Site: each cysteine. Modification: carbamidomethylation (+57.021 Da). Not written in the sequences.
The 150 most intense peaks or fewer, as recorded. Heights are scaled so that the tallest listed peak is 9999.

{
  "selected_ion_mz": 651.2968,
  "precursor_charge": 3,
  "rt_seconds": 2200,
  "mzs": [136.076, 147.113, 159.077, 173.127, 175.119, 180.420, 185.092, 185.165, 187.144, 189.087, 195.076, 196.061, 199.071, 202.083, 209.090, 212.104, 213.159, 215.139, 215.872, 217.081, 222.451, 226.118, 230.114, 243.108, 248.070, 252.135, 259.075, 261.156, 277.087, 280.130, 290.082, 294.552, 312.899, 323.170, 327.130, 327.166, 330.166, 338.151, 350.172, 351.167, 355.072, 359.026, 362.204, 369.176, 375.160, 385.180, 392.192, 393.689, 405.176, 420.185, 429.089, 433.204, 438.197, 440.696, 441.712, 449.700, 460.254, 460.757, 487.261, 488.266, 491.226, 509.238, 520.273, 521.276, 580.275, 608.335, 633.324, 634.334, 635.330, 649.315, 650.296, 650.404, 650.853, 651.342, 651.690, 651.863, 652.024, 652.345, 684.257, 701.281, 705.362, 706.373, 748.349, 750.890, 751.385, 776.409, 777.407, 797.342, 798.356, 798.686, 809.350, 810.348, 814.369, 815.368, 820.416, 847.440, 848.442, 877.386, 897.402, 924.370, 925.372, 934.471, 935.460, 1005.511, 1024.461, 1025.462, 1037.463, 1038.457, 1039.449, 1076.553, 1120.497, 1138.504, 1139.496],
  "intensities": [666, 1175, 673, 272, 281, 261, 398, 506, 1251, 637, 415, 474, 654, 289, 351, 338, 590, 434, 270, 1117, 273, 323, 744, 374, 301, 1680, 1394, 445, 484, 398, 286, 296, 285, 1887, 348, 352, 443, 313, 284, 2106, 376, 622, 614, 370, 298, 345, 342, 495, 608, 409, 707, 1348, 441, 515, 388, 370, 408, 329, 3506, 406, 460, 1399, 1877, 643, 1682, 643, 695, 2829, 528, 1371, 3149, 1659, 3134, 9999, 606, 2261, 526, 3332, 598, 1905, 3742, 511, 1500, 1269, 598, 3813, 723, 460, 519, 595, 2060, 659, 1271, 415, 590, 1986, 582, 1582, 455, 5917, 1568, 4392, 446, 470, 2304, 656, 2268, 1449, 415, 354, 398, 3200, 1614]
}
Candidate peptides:
1) DTQNQNITLDCEGTTNK [99%]
Molecular formula: C76H126N24O34S; Cleavages seen: 11 of 16; Species: Homo sapiens
Ions assigned: 924.370 is y8 | 1138.504 is y10 | 1037.463 is y9 | 809.350 is y7 | 701.281 is b6 | 520.273 is y5 | 925.372 is y8 isotope | 1038.457 is y9 isotope | 649.315 is y6 | 814.369 is b7 | 147.113 is y1 | 217.081 is b2 | 810.348 is y7 isotope | 199.071 is b2-H2O | 521.276 is y5 isotope | 189.087 is a2 | 362.204 is y3 | 405.176 is y7++ | 684.257 is b6-NH3 | 797.342 is b7-NH3 | 897.402 is b8-H2O | 261.156 is y2 | 330.166 is int. TLD | 815.368 is b7 isotope | 1120.497 is y10-H2O | 327.130 is b3-H2O

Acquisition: The sample material stems from Homo sapiens. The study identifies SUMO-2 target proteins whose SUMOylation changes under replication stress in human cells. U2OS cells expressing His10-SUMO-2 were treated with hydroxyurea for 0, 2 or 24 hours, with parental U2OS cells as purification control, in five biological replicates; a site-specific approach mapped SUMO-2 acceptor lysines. Enzyme used for proteolysis: trypsin. How were the ions fragmented? By HCD.